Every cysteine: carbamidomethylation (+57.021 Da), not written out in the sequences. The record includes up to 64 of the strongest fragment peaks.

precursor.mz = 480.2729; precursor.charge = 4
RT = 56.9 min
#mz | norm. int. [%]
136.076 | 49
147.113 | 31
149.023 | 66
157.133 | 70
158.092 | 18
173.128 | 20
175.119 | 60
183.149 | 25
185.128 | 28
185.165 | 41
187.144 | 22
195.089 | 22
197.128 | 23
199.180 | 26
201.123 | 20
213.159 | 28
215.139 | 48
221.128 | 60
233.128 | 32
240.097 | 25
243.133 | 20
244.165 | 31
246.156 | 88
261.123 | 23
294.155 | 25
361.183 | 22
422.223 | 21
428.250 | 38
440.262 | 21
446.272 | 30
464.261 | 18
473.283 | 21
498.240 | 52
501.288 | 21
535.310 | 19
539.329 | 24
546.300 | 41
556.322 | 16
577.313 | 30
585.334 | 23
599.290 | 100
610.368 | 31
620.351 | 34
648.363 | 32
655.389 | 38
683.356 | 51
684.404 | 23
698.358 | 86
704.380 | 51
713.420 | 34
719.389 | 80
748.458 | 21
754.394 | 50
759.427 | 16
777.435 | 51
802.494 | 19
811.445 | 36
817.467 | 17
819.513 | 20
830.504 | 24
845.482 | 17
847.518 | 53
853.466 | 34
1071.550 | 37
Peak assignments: 175.12 y1 +R | 246.16 y2 +A | 361.18 y3 +D | 498.24 y4 +H | 599.29 y5 +T | 698.36 y6 +V | 811.45 y7 +I | 1071.55 y9 +PY | 748.46 b8 | 847.52 b9 +V | 158.09 y1-NH3 | 577.31 y10-NH3++ | 294.16 internal VGH | 136.08 immonium Y
Suggested sequence: KVLVGHGGVPYIVTHDAR, 99%
Modifications: none; Chemical formula: C87H140N26O23; Theoretical neutral mass: 1917.0585 Da; Precursor mass error: +2.1 ppm; Observed mass: 1917.062 Da

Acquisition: In terms of species, the sample is from Schistosoma mansoni. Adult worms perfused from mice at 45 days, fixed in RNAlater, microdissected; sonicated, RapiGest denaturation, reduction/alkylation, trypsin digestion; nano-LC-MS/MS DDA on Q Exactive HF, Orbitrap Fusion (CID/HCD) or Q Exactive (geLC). Conditions of this sample: material: male head; time: adult, 45 days after mouse infection; sex: male. Digestion of the proteins employed trypsin.